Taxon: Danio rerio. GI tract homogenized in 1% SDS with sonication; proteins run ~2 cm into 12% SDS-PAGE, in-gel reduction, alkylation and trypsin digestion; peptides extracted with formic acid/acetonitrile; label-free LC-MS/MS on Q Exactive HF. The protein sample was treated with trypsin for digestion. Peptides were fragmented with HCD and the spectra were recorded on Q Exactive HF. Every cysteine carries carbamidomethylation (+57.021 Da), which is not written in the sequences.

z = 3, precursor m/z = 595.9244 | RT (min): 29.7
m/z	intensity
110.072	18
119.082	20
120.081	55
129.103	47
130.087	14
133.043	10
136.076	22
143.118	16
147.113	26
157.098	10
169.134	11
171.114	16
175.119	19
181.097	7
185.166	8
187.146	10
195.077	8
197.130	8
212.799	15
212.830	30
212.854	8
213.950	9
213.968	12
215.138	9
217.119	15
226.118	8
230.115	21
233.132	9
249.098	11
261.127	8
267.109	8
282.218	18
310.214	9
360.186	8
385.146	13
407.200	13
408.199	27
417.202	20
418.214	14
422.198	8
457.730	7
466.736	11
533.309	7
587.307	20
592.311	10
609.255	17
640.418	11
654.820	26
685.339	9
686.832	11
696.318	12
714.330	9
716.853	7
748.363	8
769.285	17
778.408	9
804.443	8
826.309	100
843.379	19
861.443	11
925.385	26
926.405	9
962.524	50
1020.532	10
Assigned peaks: 147.113 y1+ +K, 407.200 y3+ +ME, 609.255 y5+ +SD, 769.285 y6+ +C, 385.146 y6++, 826.309 y7+ +G, 925.385 y8+ +V, 267.109 b2+ +EH, 714.330 b6+, 129.103 y1-H2O+, 130.087 y1-NH3+, 249.098 b2-H2O+, 696.318 b6-H2O+, 843.379 b7-H2O+, 422.198 b7-H2O++, 110.072 imm(H), 120.081 imm(F), 133.043 imm(C(cam))
Interpretation: EHKDFGFVGCSDMEK
Certainty: 0.99
Theoretical neutral mass: 1784.7498 Da
Matched intensity: 41%
Organism: Danio rerio
Observed mass: 1784.751 Da
Specificity: one end was not made by the enzyme